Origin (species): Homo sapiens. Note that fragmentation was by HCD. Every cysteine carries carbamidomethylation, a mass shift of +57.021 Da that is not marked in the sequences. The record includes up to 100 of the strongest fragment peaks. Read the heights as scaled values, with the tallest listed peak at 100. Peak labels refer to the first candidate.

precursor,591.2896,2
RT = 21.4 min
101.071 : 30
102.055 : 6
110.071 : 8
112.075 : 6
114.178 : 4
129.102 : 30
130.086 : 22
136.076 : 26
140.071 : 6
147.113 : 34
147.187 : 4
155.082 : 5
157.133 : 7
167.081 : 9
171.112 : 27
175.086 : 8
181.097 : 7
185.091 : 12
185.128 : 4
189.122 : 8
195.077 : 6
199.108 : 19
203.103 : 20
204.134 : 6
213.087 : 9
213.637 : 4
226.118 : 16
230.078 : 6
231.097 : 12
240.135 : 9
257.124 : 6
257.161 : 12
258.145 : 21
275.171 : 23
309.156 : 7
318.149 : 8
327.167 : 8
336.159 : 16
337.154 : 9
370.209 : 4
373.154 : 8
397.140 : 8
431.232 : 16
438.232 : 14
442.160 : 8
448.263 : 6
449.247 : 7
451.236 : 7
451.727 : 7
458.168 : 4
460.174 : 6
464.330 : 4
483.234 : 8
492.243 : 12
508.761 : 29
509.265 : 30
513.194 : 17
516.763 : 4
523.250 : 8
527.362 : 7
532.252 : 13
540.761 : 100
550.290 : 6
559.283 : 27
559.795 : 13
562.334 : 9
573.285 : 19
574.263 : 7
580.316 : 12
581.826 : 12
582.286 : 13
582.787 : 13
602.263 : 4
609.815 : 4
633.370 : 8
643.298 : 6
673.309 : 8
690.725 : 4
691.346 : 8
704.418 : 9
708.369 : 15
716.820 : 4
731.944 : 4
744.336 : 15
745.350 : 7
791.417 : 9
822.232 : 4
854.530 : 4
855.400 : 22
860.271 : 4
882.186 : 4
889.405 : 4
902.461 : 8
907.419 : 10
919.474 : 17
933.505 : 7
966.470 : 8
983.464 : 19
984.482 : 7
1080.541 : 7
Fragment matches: 147.113 y(1) +K | 275.171 y(2) +Q | 438.232 y(3) +Y | 509.265 y(4) +A | 580.316 y(5) +A | 708.369 y(6) +Q | 855.400 y(7) +M(+15.99) | 983.464 y(8) +Q | 540.761 y(9)^2 +P | 199.108 b(2) +TP | 327.167 b(3) +Q | 602.263 b(5) +M(+15.99)Q | 744.336 b(7) +AA | 129.102 y(1)-H2O | 130.086 y(1)-NH3 | 257.161 y(2)-H2O | 258.145 y(2)-NH3 | 691.346 y(6)-NH3 | 508.761 y(9)-CH4SO^2 | 532.252 y(9)-NH3^2 | 181.097 b(2)-H2O | 309.156 b(3)-H2O | 171.112 a(2) | 574.263 a(5) | 559.283 prec-CH4SO^2 | 582.286 prec-H2O^2 | 226.118 internal-PQ | 373.154 internal-PQM(+15.99) | 101.071 immonium Q | 136.076 immonium Y | 582.787 prec-H2O^2 M+1
Peptide call: TPQM(+15.99)QAAYQK
Assignment confidence: 90%
Also possible: none close
Chemical formula: C50H80N14O17S
Monoisotopic mass: 1180.5547 Da
Precursor error: +8.4 ppm
Bonds covered: 9 of 9
Measured neutral mass: 1180.565 Da